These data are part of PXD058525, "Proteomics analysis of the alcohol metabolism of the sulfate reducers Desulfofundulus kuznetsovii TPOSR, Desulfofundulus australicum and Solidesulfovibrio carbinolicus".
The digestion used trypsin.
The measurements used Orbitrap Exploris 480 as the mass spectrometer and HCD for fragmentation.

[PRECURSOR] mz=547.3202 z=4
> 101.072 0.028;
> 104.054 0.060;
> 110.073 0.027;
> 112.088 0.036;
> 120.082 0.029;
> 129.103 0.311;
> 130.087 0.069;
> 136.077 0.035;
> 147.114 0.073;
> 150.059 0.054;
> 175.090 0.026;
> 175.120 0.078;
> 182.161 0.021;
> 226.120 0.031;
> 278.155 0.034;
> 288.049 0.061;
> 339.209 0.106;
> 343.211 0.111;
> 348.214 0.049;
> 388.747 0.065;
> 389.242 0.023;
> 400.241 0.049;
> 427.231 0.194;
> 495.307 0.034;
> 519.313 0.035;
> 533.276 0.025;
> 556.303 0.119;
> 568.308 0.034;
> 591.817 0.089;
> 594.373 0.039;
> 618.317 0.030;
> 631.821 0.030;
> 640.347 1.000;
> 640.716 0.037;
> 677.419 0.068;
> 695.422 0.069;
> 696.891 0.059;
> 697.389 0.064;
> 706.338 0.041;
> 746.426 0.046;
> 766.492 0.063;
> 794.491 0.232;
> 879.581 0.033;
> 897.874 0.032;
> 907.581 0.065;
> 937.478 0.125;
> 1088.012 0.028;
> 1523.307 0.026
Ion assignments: 175.12 y1; 343.21 y3; 278.16 y5 2+; 556.30 y10 2+; 591.82 y11 2+; 640.35 y12 2+; 427.23 y12 3+; 696.89 y13 2+; 746.43 y14 2+; 495.31 b4; 594.37 b5; 695.42 b6; 348.21 b6 2+; 794.49 b7; 907.58 b8; 631.82 y12-NH3 2+; 677.42 b6-H2O; 339.21 b6-H2O 2+; 388.75 b7-H2O 2+; 389.24 b7-NH3 2+; 879.58 a8; 226.12 int. PQ; 101.07 imm Q; 112.09 imm R-NH3; 697.39 y13 2+ isotope
Ranking:
1. LRPQVTVLPAGETIRPDAPR - 90%
Chemical formula: C96H164N30O28 | Theoretical neutral mass: 2185.2331 Da | Precursor mass error: +8.5 ppm | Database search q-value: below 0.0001 | Measured neutral mass: 2185.252 Da | Order not fixed by the main ion series: L1-Q4, G11-R15, P16-D17, A18-P19